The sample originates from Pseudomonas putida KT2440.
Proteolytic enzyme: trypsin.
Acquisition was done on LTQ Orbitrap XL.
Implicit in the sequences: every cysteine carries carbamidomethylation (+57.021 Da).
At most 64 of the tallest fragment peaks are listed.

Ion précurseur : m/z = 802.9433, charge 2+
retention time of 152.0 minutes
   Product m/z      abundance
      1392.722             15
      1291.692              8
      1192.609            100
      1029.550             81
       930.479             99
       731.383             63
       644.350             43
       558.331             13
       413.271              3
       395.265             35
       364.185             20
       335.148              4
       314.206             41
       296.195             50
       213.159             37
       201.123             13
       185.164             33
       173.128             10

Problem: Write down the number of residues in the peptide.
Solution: 14 amino acid residues.

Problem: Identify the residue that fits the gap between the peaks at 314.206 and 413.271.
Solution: Between the peaks lies a gap of 99.065, matching valine (V), for which the residue mass is 99.068.

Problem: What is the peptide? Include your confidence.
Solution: LVTVYVQASPLVCR
Posterior probability: 99%

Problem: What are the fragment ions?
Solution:
* 173.128 = VT-CO internal
* 185.164 = a2
* 201.123 = VT internal
* 213.159 = b2
* 296.195 = b3-H2O
* 314.206 = b3
* 335.148 = y2
* 364.185 = TVY internal
* 395.265 = b4-H2O
* 413.271 = b4
* 558.331 = b5-H2O
* 644.350 = y5
* 731.383 = y6
* 930.479 = y8
* 1029.550 = y9
* 1192.609 = y10
* 1392.722 = y12

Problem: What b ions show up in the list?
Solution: b2, b3 and b4.

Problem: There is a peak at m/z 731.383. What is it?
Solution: m/z 731.383 is assigned as y6, that is, the last 6 residues (SPLVCR), charge 1+.

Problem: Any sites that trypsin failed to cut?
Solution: Zero.